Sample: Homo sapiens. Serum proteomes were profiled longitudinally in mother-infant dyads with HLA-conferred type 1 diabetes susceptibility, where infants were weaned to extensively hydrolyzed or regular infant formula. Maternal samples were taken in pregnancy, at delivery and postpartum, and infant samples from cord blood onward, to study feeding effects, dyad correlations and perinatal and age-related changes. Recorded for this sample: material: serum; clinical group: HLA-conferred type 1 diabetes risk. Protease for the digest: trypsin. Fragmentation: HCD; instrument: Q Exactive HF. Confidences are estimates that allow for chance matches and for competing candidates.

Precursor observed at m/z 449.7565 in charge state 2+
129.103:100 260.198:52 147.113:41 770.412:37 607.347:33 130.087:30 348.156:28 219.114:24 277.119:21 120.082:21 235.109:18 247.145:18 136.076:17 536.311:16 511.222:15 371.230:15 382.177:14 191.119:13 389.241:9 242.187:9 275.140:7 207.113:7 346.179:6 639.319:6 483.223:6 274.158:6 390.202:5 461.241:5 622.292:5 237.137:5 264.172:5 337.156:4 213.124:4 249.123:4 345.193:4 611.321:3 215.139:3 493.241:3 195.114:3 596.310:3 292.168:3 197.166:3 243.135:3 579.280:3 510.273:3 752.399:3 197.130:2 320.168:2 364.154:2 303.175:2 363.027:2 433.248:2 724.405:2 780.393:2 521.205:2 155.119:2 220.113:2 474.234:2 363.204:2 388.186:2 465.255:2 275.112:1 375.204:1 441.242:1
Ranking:
- KYAFELK | very high
Mods: none
Formula: C44H67N9O11
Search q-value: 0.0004
Neutral mass: 897.498 Da
Residues whose order the peaks leave open: none
Fragment matches: immonium F (120.082) | y1-H2O (129.103) | y1-NH3 (130.087) | immonium Y (136.076) | y1 (147.113) | int. AF-CO (191.119) | int. YA-CO (207.113) | int. EL-CO (215.139) | int. AF (219.114) | int. YA (235.109) | y2-H2O (242.187) | int. EL (243.135) | int. FE-CO (249.123) | y2 (260.198) | a2 (264.172) | b2-H2O (274.158) | b2-NH3 (275.140) | int. FE (277.119) | b2 (292.168) | b3-H2O (345.193) | b3-NH3 (346.179) | int. AFE (348.156) | b3 (363.204) | y3-H2O (371.230) | int. YAF (382.177) | y3 (389.241) | int. FEL (390.202) | prec-NH3++ (441.242) | int. AFEL (461.241) | b4 (510.273) | int. YAFE (511.222) | y4 (536.311) | y5 (607.347) | a5 (611.321) | b5-NH3 (622.292) | b5 (639.319) | a6 (724.405) | b6 (752.399) | y6 (770.412)